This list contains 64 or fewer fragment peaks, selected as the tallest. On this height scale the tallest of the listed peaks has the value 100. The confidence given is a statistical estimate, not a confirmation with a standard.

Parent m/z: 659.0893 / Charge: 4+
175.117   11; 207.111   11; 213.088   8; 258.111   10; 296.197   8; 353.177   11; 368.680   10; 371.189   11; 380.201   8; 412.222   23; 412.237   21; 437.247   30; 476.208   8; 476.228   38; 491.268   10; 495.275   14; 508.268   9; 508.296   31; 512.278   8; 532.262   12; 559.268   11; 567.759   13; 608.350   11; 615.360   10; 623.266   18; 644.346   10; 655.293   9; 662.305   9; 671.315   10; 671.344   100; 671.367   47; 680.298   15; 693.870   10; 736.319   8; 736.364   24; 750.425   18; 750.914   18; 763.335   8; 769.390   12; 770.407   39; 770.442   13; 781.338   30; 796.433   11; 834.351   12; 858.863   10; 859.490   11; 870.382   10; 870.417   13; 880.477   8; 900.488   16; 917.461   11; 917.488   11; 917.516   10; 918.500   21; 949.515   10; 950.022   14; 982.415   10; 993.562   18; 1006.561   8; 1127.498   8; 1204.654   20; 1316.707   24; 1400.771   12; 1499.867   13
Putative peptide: IPLYQIHQPNPVVPDSVIM[Oxidation]PGM[Oxidation]R
Estimated confidence: 90%
Next best: n/a
Modified residues: oxidation on M19 and oxidation on M22 | Neutral mass: 2632.328 Da | Residues the ladder does not order: I1-Q5, I6-Q8, P9-N10, P11-V12, P14-V17, P20-M22
Explained peaks: 175.117 [y(1)], 476.228 [y(4)], 623.266 [y(5)], 368.680 [y(6)^2], 615.360 [b(5)], 993.562 [b(8)], 1204.654 [b(10)], 1400.771 [b(12)], 750.425 [b(13)^2], 949.515 [b(17)^2], 559.268 [y(5)-CH4SO], 950.022 [b(17)^2 isotope]

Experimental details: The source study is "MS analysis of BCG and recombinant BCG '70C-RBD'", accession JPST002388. Sample details: organism: Mycobacterium bovis BCG; medium: Sauton medium; extract: SDS-PAGE gel band, in-gel trypsin digest. Cleaved with trypsin. Mass spectrometer: TripleTOF 5600.